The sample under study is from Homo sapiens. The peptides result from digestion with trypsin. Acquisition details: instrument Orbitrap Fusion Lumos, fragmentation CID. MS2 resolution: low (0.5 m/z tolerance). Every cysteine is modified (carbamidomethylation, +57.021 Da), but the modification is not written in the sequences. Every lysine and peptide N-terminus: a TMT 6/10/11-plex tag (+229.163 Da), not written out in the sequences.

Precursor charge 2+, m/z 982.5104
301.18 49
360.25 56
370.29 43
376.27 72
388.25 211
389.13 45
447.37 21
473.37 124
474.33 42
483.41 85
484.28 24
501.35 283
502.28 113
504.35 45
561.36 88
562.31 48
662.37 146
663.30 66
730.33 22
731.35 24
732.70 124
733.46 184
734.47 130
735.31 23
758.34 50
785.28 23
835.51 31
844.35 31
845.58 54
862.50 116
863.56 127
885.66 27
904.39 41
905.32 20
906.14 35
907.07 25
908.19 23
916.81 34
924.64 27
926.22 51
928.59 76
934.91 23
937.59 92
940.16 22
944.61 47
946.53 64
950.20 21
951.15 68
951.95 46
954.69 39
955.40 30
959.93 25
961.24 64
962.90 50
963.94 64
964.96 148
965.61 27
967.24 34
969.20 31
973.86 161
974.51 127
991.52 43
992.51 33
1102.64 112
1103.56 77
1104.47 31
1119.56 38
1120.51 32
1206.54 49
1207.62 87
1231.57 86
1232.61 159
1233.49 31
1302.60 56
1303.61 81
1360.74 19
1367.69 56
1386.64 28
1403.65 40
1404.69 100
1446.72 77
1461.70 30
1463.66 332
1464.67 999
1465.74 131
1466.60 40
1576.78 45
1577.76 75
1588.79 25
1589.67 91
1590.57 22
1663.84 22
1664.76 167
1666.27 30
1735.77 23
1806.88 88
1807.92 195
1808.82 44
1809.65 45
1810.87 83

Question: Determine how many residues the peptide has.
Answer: The peptide is 15 residues long.

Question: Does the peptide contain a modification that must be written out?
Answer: No reportable modification.

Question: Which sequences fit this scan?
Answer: ASLPCSQEEATGGAK
Confidence: 0.99
Lower-ranked matches: -

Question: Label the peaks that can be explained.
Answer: 301.18 (b1); 360.25 (a2); 370.29 (b2-H2O); 376.27 (y1); 388.25 (b2); 389.13 (b2 isotope); 447.37 (y2); 473.37 (a3); 483.41 (b3-H2O); 501.35 (b3); 502.28 (b3 isotope); 504.35 (y3); 561.36 (y4); 662.37 (y5); 663.30 (y5 isotope); 730.33 (a5); 732.70 (y12++); 733.46 (y6); 758.34 (b5); 862.50 (y7); 973.86 (precursor-H2O++); 991.52 (y8); 992.51 (y8 isotope); 1102.64 (b8); 1103.56 (b8 isotope); 1119.56 (y9); 1120.51 (y9 isotope); 1206.54 (y10); 1231.57 (b9); 1302.60 (b10); 1386.64 (b11-NH3); 1403.65 (b11); 1446.72 (y12-NH3); 1463.66 (y12); 1576.78 (y13); 1588.79 (b14); 1663.84 (y14)

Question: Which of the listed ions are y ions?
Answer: y1, y2, y3, y4, y5, y6, y7, y8, y9, y10, y12, y13 and y14.

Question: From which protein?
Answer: Serine/threonine-protein kinase haspin (HASPIN, Q8TF76), residues 215 to 229.

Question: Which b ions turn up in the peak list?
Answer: b1, b2, b3, b5, b8, b9, b10, b11 and b14.

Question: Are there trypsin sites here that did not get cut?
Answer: There are none.